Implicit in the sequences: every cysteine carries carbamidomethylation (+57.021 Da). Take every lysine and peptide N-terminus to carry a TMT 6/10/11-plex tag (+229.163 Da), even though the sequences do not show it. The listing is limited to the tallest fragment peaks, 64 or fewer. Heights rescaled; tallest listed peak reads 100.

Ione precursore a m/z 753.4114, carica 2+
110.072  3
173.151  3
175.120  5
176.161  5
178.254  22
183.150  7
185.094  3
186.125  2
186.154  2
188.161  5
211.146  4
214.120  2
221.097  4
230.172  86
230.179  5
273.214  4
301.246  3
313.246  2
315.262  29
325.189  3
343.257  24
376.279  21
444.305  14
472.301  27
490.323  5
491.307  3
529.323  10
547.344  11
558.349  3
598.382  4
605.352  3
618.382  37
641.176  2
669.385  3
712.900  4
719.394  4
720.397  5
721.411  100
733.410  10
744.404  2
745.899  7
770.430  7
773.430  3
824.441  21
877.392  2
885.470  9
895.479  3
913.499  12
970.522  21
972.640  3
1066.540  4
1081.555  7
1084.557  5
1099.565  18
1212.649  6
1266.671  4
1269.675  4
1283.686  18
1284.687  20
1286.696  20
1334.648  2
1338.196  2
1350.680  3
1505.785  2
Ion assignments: whole tag at 230.172; a1 at 315.262; b1 at 343.257; y1 at 376.279; a2 at 444.305; b2 at 472.301; y2 at 490.323; b3 at 529.323; y3 at 547.344; y4 at 618.382; prec-CH4SO(2+) at 721.411; y5 at 733.410; prec-H2O(2+) at 744.404; b6-CH4SO at 824.441; b7-CH4SO at 895.479; y7-CH4SO at 913.499; y8-CH4SO at 970.522; b9-CH4SO at 1066.540; y9-CH4SO at 1099.565
Peptide candidates:
1. IEGPM(ox)DAGNK, secure
Formula: C58[13C]8H110N14[15N]2O21S | Theoretical neutral mass: 1504.7961 Da | Precursor mass error: +8.0 ppm | Taxon: Desulfitobacterium hafniense

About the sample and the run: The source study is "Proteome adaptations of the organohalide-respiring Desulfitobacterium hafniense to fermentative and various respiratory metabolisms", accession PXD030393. The analysed material came from Desulfitobacterium hafniense DCB-2. Sample details: strain: DCB-2; material: cells; extract: OFF-Gel peptide fraction; fraction: 01. The proteins underwent trypsin digestion. Fragment spectra were generated by HCD and measured on Orbitrap Fusion Lumos.